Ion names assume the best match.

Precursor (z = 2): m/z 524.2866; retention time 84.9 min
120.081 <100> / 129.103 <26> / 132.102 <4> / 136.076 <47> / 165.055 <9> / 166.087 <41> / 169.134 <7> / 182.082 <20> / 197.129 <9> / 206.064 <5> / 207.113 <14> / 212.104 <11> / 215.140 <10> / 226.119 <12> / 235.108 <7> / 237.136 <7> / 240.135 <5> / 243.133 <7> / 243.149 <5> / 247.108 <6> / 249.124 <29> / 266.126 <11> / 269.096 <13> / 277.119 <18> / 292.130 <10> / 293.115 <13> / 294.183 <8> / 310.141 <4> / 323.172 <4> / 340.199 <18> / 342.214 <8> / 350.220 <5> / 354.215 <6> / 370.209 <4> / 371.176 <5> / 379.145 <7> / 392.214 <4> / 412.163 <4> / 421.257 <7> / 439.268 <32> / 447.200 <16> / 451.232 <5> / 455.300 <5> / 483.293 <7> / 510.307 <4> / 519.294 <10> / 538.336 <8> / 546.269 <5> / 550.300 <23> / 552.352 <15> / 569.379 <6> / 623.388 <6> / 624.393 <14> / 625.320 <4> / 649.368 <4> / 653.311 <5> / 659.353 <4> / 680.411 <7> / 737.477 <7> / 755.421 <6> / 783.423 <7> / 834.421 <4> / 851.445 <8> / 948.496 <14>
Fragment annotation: 166.09 = y1+; 269.10 = y2+; 851.45 = y7+; 948.50 = y8+; 197.13 = b2+; 439.27 = b4+; 538.34 = b5+; 379.15 = y3-H2O+; 834.42 = y7-NH3+; 421.26 = b4-H2O+; 169.13 = a2+; 340.20 = int(PNK); 342.21 = int(NKV); 455.30 = int(NKVI); 552.35 = int(PNKVI); 680.41 = int(PNKVIQ); 120.08 = Imm-F
Candidate: VPNKVIQCF 99%
Formula: C48H78N12O12S
Bond coverage: 6 of 8
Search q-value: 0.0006
Observed mass: 1046.559 Da
Order taken from the database: N3-K4, I6-Q7

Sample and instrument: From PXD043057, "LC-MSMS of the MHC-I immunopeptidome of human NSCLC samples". In terms of species, the sample is from Homo sapiens. Experimental condition: material: lung tumor tissue; clinical group: non-small cell lung carcinoma; extract: MHC class I immunoprecipitation (W6/32), eluted peptides. These peptides were analyzed without prior protease digestion. Acquisition was done on orbitrap.